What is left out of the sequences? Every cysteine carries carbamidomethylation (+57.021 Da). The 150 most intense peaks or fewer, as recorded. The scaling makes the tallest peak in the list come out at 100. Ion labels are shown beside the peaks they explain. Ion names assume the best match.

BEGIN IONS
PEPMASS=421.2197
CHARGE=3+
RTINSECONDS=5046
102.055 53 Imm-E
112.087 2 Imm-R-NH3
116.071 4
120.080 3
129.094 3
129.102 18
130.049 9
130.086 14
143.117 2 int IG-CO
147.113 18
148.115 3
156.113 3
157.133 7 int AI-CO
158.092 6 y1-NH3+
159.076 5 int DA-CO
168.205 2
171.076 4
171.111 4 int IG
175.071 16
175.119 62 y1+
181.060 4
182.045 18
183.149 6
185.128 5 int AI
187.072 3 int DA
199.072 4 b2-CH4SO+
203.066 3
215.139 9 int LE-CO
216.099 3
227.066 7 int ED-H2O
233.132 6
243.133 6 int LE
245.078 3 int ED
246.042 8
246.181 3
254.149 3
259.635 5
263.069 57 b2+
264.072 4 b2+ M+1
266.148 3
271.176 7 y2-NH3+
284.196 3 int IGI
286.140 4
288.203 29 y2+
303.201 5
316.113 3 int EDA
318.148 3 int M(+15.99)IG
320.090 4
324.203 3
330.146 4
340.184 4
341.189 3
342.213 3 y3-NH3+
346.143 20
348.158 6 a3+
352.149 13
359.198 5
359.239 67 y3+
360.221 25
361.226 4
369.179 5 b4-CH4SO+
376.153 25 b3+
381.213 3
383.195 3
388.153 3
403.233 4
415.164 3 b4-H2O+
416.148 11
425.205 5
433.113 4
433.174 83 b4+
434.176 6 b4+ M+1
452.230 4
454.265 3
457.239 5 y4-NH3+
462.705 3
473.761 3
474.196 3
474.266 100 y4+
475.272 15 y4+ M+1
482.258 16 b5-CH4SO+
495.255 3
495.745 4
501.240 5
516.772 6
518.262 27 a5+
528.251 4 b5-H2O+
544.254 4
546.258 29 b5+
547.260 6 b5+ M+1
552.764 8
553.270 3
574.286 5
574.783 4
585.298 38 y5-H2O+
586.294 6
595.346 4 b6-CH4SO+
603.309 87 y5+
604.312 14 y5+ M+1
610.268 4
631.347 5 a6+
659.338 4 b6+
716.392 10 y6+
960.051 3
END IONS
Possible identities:
- DM(+15.99)IGILEDAIR - high, 99%
Chemical formula: C53H92N14O19S
Theoretical neutral mass: 1260.6384 Da
Matched intensity: 71%
Bond coverage: 9 of 10
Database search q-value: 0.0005
Organism: Marchantia polymorpha
Order taken from the database: D1-M2

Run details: Taxonomy: Marchantia polymorpha. Recorded for this sample: run type: fraction series; material: thallus with rhizoids; pooled conditions: Tak-1, Tak-2, Mpfer-1, Mpmri-1; extract: strong cation exchange fractionation; fraction: SCX fraction 5. Protein digestion was performed with trypsin. Mass spectrometer: Q Exactive Plus. Fragmentation method: HCD.